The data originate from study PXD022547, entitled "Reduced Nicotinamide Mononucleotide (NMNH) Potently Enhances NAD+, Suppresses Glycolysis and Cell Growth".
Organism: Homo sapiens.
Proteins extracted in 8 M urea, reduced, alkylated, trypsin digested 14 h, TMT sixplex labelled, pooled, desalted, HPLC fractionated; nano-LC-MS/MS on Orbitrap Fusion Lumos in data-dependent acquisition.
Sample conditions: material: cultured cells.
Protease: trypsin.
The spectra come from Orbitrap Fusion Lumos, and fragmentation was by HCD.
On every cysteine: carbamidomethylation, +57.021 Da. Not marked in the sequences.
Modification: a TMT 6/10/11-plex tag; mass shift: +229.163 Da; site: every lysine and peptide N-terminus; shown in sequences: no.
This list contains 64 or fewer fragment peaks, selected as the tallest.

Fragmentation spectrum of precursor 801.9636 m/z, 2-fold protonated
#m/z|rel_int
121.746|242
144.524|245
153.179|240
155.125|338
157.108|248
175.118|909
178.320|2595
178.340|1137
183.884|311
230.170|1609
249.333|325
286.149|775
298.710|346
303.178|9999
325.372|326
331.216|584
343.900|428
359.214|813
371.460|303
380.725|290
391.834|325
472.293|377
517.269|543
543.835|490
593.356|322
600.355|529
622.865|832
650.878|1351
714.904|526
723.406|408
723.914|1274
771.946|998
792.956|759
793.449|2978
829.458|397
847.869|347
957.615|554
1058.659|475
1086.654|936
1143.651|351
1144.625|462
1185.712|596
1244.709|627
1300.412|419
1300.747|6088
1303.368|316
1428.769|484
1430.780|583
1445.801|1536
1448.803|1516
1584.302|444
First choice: ELQKEVDQR
Estimated confidence: high
Theoretical neutral mass: 1601.9143 Da; Precursor mass error: -1.0 ppm; Explained intensity: 66%; Cleavages seen: 8 of 8; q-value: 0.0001; Protein match: Cdc42-interacting protein 4 (TRIP10, Q15642); Observed mass: 1601.913 Da; Order not shown by the fragments: none
What each peak is: 157.108 = y1-H2O, 175.118 = y1, 230.170 = tag ion, 286.149 = y2-NH3, 303.178 = y2, 331.216 = a1, 359.214 = b1, 472.293 = b2, 517.269 = y4, 543.835 = b5++, 593.356 = b6++, 600.355 = b3, 622.865 = y8++, 650.878 = b7++, 714.904 = b8++, 792.956 = parent-H2O++, 793.449 = parent-NH3++, 957.615 = b4, 1058.659 = a5, 1086.654 = b5, 1185.712 = b6, 1244.709 = y8, 1300.747 = b7